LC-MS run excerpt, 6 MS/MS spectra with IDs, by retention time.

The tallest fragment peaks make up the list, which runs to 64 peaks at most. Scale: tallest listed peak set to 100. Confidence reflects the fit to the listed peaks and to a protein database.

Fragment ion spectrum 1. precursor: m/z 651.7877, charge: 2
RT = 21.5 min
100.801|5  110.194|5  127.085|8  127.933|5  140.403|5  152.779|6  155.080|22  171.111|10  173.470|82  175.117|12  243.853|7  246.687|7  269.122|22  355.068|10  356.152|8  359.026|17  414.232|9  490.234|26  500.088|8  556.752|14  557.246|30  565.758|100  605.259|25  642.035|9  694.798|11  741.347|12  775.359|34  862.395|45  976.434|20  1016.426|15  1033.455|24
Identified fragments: 175.12 y1 +R | 490.23 y4 +NNS | 605.26 y5 +D | 775.36 y7 +GI | 862.40 y8 +S | 976.43 y9 +N | 1033.46 y10 +G | 565.76 y11++ +P | 1016.43 y10-NH3 | 556.75 y11-H2O++ | 557.25 y11-NH3++ | 127.09 int. PG-CO | 155.08 int. PG | 171.11 int. GI | 269.12 int. PGN | 356.15 int. PGNS
Interpretation: GDPGNSGIDNNSR - 99%
Share of listed intensity explained: 68%

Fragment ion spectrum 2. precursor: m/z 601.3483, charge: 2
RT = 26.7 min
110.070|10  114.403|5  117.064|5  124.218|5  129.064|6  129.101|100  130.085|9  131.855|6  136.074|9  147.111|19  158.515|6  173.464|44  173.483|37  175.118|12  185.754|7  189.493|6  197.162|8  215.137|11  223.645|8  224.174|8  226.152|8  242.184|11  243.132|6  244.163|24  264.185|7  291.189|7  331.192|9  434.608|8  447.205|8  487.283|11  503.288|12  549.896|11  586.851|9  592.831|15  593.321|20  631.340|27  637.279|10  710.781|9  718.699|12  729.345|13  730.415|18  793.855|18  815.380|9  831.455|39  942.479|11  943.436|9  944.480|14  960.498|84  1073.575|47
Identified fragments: 175.12 y1 +R | 503.29 y4 +TQV | 631.34 y5 +Q | 730.42 y6 +V | 831.46 y7 +T | 960.50 y8 +E | 1073.58 y9 +L | 242.18 b2 +KL | 942.48 y8-H2O | 224.17 b2-H2O | 592.83 precursor-NH3++
Interpretation: KLETVQTQVR - 99%
Share of listed intensity explained: 35%

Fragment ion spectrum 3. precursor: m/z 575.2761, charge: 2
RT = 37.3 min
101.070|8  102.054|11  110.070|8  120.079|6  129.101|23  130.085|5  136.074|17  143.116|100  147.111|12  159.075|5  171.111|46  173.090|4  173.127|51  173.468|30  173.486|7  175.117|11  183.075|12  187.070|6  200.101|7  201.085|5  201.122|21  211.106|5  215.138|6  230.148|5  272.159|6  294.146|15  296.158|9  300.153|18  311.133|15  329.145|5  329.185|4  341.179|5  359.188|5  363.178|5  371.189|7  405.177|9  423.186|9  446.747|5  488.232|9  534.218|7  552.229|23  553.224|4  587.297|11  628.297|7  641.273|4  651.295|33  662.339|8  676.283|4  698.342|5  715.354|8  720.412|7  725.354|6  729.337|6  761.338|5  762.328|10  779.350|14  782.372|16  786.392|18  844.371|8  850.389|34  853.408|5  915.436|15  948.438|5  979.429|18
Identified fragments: 147.11 y1 +K | 294.15 y2 +M(+15.99) | 423.19 y3 +E | 552.23 y4 +E | 651.30 y5 +V | 779.35 y6 +Q | 850.39 y7 +A | 979.43 y8 +E | 171.11 b2 +GL | 300.15 b3 +E | 371.19 b4 +A | 129.10 y1-H2O | 130.09 y1-NH3 | 230.15 y2-CH4SO | 359.19 y3-CH4SO | 405.18 y3-H2O | 488.23 y4-CH4SO | 534.22 y4-H2O | 587.30 y5-CH4SO | 715.35 y6-CH4SO | 761.34 y6-H2O | 762.33 y6-NH3 | 786.39 y7-CH4SO | 915.44 y8-CH4SO | 143.12 a2 | 272.16 a3 | 173.09 int. EA-CO | 183.08 int. EA-H2O | 200.10 int. AQ | 201.09 int. EA | 311.13 int. EAQ-H2O | 329.15 int. EAQ | 101.07 Q immonium | 102.05 E immonium
Interpretation: GLEAQVEEM(+15.99)K - 99%
Share of listed intensity explained: 65%

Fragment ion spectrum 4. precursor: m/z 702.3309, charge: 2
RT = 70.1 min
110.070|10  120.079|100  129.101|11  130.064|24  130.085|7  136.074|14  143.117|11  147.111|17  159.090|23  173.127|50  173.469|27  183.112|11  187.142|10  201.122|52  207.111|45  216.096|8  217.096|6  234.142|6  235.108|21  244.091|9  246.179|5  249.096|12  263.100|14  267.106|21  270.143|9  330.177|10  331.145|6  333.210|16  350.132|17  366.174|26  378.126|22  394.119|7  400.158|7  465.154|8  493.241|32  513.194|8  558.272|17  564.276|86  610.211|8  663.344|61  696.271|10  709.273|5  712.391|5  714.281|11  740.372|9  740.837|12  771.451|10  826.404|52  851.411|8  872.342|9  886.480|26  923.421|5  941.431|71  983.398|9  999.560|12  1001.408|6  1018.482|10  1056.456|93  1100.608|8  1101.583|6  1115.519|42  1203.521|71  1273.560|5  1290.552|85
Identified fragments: 147.11 y1 +K | 246.18 y2 +V | 333.21 y3 +S | 493.24 y4 +C(+57.02) | 564.28 y5 +A | 663.34 y6 +V | 826.40 y7 +Y | 941.43 y8 +D | 1056.46 y9 +D | 1203.52 y10 +F | 1290.55 y11 +S | 201.12 b2 +IS | 129.10 y1-H2O | 130.09 y1-NH3 | 923.42 y8-H2O | 183.11 b2-H2O | 330.18 b3-H2O | 173.13 a2 | 207.11 int. SF-CO | 217.10 int. SF-H2O | 235.11 int. SF | 263.10 int. FD | 350.13 int. SFD | 378.13 int. FDD | 394.12 int. DDY | 465.15 int. SFDD | 120.08 F immonium | 136.07 Y immonium
Interpretation: ISFDDYVAC(+57.02)SVK - 99%
Share of listed intensity explained: 69%

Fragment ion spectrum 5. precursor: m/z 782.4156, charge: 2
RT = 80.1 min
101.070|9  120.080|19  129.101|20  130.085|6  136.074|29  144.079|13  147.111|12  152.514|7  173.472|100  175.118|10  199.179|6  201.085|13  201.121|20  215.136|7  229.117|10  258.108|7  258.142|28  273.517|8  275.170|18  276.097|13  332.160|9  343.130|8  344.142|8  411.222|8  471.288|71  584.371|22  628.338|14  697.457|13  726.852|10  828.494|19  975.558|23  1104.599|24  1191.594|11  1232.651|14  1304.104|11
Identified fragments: 147.11 y1 +K | 275.17 y3 +GA | 471.29 y5 +PV | 584.37 y6 +L | 697.46 y7 +I | 828.49 y8 +M | 975.56 y9 +F | 1104.60 y10 +E | 1232.65 y11 +Q | 332.16 b3 +LAM(+15.99) | 129.10 y1-H2O | 130.09 y1-NH3 | 201.12 y2-NH3 | 258.14 y3-NH3 | 258.11 int. QE | 276.10 int. M(+15.99)Q | 101.07 Q immonium | 120.08 F immonium
Interpretation: LAM(+15.99)QEFMILPVGAK - 99%
Share of listed intensity explained: 56%

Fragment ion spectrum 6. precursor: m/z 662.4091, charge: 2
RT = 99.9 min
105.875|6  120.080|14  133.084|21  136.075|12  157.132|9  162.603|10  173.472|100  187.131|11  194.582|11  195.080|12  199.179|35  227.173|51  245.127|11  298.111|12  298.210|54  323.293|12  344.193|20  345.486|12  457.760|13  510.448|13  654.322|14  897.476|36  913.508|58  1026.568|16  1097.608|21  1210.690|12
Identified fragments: 913.51 y7 | 227.17 b2 +IL | 298.21 b3 +A | 199.18 a2 | 120.08 F immonium | 136.08 Y immonium
Interpretation: ILAIPFVYFLK - 90%
Share of listed intensity explained: 38%

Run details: In terms of species, the sample is from Labeo rohita. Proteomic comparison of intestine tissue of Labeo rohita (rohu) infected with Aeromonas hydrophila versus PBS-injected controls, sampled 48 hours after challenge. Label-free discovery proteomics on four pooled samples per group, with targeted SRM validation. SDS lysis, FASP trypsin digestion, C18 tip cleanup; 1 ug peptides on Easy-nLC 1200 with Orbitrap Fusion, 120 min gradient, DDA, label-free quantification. Recorded for this sample: material: intestine tissue; treatment: vehicle (PBS injection); time: 48 hours post infection. Cleavage enzyme: trypsin. Instrument used: Orbitrap Fusion. Fragmentation used: HCD.